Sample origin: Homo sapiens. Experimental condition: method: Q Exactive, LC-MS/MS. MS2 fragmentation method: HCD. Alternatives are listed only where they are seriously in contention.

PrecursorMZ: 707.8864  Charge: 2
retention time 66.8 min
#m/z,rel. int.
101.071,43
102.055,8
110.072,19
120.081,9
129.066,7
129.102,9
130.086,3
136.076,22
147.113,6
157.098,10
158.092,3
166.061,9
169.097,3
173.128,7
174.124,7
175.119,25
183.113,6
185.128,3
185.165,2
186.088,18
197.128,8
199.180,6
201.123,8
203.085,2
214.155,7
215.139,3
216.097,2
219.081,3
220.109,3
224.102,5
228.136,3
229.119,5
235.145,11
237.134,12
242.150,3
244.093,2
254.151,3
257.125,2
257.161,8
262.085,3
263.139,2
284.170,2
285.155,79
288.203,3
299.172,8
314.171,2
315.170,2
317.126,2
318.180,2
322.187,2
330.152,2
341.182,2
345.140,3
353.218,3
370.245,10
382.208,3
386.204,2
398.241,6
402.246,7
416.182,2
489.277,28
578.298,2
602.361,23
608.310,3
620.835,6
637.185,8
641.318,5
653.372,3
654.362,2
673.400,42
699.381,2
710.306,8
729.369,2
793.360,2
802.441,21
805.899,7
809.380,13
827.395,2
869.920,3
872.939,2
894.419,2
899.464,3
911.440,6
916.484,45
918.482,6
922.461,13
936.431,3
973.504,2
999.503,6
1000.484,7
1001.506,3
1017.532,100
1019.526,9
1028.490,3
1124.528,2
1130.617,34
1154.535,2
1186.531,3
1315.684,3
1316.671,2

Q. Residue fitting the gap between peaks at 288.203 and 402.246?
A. The observed gap, 114.043, agrees with the residue mass of asparagine (N), 114.043.

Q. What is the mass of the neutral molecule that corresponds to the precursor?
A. 1413.758 Da, which is the difference m/z − 1.00728 multiplied by 2.

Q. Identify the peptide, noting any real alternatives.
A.
- VGQITNEALSNIR, probability 99%

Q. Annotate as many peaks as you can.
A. 175.119 (y(1)); 288.203 (y(2)); 402.246 (y(3)); 489.277 (y(4)); 602.361 (y(5)); 673.400 (y(6)); 802.441 (y(7)); 916.484 (y(8)); 1017.532 (y(9)); 1130.617 (y(10)); 1315.684 (y(12)); 157.098 (b(2)); 285.155 (b(3)); 398.241 (b(4)); 158.092 (y(1)-NH3); 899.464 (y(8)-NH3); 620.835 (y(11)-H2O^2); 129.102 (a(2)); 257.161 (a(3)); 370.245 (a(4)); 173.128 (internal-LS-CO); 183.113 (internal-LS-H2O); 185.128 (internal-AL); 186.088 (internal-GQ); 197.128 (internal-IT-H2O); 201.123 (internal-LS); 214.155 (internal-QI-CO); 215.139 (internal-IT); 216.097 (internal-TN); 228.136 (internal-NI); 242.150 (internal-QI); 244.093 (internal-NE); 299.172 (internal-GQI); 314.171 (internal-EAL); 345.140 (internal-TNE); 386.204 (internal-ALSN); 101.071 (Q immonium); 102.055 (E immonium)